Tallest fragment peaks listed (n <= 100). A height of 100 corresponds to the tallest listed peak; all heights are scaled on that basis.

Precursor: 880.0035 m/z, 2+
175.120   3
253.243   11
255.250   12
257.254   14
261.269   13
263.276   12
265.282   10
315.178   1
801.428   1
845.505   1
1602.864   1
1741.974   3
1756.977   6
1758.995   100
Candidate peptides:
* [TMTpro]-ADLQLLQGVQDVR (0.90)
Modified residues: a TMTpro tag on the N-terminus; Molecular formula: C70[13C]7H132N20[15N]2O24; Cleavages seen: 3 of 12; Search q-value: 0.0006; Measured neutral mass: 1757.992 Da
Explained peaks:
- y1, 175.120
- y7, 801.428
- b5, 845.505
- p, 1758.995

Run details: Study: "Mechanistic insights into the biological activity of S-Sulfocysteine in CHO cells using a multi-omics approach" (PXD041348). The sample was obtained from Cricetulus griseus. Recorded for this sample: run type: fraction series; strain: CHO-K1 GS; material: cells; extract: tryptic peptides, high pH reversed-phase fraction; fraction: fraction 3. Proteins were digested with trypsin. The experiment used timsTOF Pro as its mass spectrometer.